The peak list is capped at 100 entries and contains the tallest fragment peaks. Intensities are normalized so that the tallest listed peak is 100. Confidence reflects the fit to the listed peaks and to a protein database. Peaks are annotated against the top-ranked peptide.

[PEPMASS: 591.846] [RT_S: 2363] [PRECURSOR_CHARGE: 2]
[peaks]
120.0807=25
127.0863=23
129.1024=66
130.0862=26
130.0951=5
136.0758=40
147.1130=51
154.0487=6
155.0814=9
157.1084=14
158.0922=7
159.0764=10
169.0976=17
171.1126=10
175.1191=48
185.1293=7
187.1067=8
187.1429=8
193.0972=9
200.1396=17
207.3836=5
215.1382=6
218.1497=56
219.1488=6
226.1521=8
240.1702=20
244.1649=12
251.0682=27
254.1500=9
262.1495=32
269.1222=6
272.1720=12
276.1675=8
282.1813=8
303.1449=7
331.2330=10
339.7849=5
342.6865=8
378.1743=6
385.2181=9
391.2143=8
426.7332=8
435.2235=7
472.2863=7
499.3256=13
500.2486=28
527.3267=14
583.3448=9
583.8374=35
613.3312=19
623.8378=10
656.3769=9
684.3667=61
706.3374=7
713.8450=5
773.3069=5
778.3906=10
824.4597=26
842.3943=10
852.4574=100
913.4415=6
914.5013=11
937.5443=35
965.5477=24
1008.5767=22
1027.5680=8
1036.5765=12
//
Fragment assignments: 129.1024 (y1-H2O), 130.0862 (y1-NH3), 147.1130 (y1), 200.1396 (y2-H2O), 218.1497 (y2), 282.1813 (int IAP), 331.2330 (y3), 342.6865 (b6++), 385.2181 (b3), 391.2143 (b7++), 426.7332 (b8++), 499.3256 (y5), 500.2486 (b4), 613.3312 (b5), 656.3769 (a6), 684.3667 (b6), 824.4597 (a8), 852.4574 (b8), 937.5443 (a9), 965.5477 (b9), 1008.5767 (y10-H2O), 1036.5765 (b10)
Best hit: RVEDIAPAIAK
Certainty: near certain
Theoretical neutral mass: 1181.6768 Da
Protein: Acetolactate synthase (ilvB, A0A918Q2J8)
Position in protein: 137-147
Observed mass: 1181.677 Da
Order taken from the database: R1-E3

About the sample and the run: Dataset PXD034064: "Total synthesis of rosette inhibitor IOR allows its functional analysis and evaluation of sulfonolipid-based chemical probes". Proteins were proteolysed with trypsin.